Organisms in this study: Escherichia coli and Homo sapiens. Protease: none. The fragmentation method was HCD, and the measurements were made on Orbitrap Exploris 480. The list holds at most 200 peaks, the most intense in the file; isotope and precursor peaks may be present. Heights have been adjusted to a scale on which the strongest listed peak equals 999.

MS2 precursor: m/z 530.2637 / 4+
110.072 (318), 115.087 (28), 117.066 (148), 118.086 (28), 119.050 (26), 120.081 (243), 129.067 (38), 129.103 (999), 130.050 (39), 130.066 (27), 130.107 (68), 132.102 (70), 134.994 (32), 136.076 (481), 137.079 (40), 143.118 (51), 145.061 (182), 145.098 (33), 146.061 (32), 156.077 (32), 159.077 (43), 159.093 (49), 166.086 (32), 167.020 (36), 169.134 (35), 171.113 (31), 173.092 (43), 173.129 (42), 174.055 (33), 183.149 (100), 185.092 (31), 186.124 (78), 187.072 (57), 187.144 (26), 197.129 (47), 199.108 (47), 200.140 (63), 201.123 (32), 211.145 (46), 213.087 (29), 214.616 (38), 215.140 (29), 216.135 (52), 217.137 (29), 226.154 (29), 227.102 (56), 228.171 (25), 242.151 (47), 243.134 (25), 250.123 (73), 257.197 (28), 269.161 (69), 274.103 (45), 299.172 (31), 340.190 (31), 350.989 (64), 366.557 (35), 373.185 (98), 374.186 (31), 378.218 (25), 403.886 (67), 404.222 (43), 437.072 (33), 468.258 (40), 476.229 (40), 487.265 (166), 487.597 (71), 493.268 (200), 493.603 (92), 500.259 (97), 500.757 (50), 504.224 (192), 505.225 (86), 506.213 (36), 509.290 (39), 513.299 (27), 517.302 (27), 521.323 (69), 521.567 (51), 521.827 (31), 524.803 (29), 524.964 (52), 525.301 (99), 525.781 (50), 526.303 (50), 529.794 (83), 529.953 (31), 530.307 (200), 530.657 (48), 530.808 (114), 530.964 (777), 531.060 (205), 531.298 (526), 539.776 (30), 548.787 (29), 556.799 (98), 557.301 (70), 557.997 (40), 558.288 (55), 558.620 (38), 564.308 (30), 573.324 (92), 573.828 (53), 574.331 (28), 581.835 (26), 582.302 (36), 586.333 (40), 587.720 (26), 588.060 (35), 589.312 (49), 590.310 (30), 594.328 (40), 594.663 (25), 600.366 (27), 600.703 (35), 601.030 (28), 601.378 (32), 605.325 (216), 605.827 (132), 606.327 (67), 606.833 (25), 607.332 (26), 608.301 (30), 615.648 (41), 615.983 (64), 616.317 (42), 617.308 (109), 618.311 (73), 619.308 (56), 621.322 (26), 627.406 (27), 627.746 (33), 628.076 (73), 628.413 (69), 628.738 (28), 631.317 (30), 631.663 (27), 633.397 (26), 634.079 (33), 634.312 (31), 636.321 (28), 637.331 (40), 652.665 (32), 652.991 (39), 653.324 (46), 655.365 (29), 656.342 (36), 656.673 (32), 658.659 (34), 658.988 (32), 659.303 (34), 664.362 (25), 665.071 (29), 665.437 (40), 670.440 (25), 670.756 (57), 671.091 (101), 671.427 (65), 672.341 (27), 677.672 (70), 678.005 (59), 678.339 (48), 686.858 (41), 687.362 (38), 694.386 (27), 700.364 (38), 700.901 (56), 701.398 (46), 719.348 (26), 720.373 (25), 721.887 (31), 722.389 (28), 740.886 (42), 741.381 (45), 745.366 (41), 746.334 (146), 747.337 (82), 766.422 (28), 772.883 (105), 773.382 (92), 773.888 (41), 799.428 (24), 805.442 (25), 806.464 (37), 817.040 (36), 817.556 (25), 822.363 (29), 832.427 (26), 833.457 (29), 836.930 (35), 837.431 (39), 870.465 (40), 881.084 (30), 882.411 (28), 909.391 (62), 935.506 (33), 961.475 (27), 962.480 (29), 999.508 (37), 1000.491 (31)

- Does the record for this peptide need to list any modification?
  Yes, as follows: oxidation on M16.

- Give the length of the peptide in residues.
  It contains 19 residues.

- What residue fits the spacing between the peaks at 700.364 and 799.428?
  The residue mass of valine (V) is 99.068, which matches the gap of 99.064.

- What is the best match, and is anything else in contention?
  SGETAKGDYPLEAVRM(+15.99)QHL
Match confidence: 99%
Runners-up: none

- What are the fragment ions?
  132.102 y1, 269.161 y2, 700.364 y5, 799.428 y6, 870.465 y7, 999.508 y8, 500.259 y8^2, 556.799 y9^2, 605.325 y10^2, 403.886 y10^3, 686.858 y11^2, 772.883 y13^2, 836.930 y14^2, 558.288 y14^3, 615.648 y16^3, 658.659 y17^3, 677.672 y18^3, 145.061 b2, 274.103 b3, 746.334 b8, 909.391 b9, 806.464 y7-CH4SO, 935.506 y8-CH4SO, 468.258 y8-CH4SO^2, 524.803 y9-CH4SO^2, 573.324 y10-CH4SO^2, 740.886 y13-CH4SO^2, 117.066 a2, 340.190 internal PLE, 110.072 immonium H, 136.076 immonium Y, 137.079 immonium Y isotope, 404.222 y10^3 isotope, 500.757 y8^2 isotope, 557.301 y9^2 isotope, 558.620 y14^3 isotope, 573.828 y10-CH4SO^2 isotope, 574.331 y10-CH4SO^2 2nd isotope, 605.827 y10^2 isotope, 606.327 y10^2 2nd isotope, 606.833 y10^2 3rd isotope, 615.983 y16^3 isotope, 616.317 y16^3 2nd isotope, 658.988 y17^3 isotope, 678.005 y18^3 isotope, 678.339 y18^3 2nd isotope, 687.362 y11^2 isotope, 741.381 y13-CH4SO^2 isotope, 747.337 b8 isotope, 773.382 y13^2 isotope, 773.888 y13^2 2nd isotope, 837.431 y14^2 isotope
Further peaks fit a co-eluting peptide: SREMLQQSKILKVIRKNLVKKC, 5+, precursor 529.32. Ions: 250.123 y2, 373.185 b3, 378.218 y3, 504.224 b4, 617.308 b5, 745.366 b6